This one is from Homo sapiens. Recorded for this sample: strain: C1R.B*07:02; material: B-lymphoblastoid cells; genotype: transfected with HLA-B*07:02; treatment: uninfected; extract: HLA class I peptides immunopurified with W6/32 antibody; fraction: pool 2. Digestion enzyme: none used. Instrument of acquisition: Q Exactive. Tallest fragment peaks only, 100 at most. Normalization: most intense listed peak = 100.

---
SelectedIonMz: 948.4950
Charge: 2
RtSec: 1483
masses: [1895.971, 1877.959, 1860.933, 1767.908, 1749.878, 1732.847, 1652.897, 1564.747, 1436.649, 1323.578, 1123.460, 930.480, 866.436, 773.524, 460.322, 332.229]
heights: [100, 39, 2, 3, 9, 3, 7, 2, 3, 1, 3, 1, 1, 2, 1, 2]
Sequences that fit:
1) QDESFTRGSDSLIKGKK [90%]
PTMs: none
Formula: C80H134N24O29
Monoisotopic mass: 1894.9749 Da
Precursor mass error: +0.3 ppm
Cleavages seen: 7 of 16
Taxon: Homo sapiens
Neutral mass: 1894.975 Da
Fragment ions: 332.23 [y3] | 460.32 [y4] | 773.52 [y7] | 866.44 [b16-18^2+] | 1123.46 [b10] | 1323.58 [b12] | 1436.65 [b13] | 1564.75 [b14] | 1652.90 [y15] | 1732.85 [b16-17] | 1749.88 [b16] | 1767.91 [y16] | 1895.97 [parent]